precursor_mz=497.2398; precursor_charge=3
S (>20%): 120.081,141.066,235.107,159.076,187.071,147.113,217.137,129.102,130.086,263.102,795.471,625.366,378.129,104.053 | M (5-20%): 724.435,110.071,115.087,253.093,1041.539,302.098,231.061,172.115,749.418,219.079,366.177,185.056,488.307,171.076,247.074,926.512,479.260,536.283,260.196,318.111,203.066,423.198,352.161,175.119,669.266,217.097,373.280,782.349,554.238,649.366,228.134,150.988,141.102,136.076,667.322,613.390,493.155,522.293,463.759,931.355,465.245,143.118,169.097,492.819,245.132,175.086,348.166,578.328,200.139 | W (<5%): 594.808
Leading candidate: ADDFDMAVHDLIK
Reliability: 0.99
Matched intensity: 68%; Bonds covered: 11 of 12; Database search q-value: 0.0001; Protein: Glutamate--ammonia ligase, catalytic domain protein (glnA, C7G5D7); Location: 493-505; Observed mass: 1488.698 Da; Order not fixed by the main ion series: A1-D2
Peak labels: 120.081 immonium F | 235.107 int. DF-CO | 159.076 a2 | 187.071 b2 | 147.113 y1 | 129.102 y1-H2O | 130.086 y1-NH3 | 263.102 int. DF | 795.471 y7 | 625.366 y5 | 378.129 int. DDF | 104.053 immonium M | 724.435 y6 | 110.071 immonium H | 253.093 int. HD | 1041.539 y9 | 302.098 b3 | 231.061 int. DD | 219.079 int. DM-CO | 366.177 int. HDL | 488.307 y4 | 247.074 int. DM | 926.512 y8 | 479.260 int. HDLI | 260.196 y2 | 318.111 int. DMA | 203.066 int. DD-CO | 423.198 int. AVHD | 352.161 int. VHD | 373.280 y3 | 493.155 int. DDFD | 463.759 y8(2+) | 465.245 int. VHDL | 594.808 y10(2+)

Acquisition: The sample comes from Roseburia intestinalis L1-82. Conditions of this sample: strain: L1-82; genome: PRJNA30005; medium: YCFA with 0.5% glucose; time: mid-exponential phase. The proteins were cleaved with trypsin. Data were collected with HCD fragmentation on Q Exactive.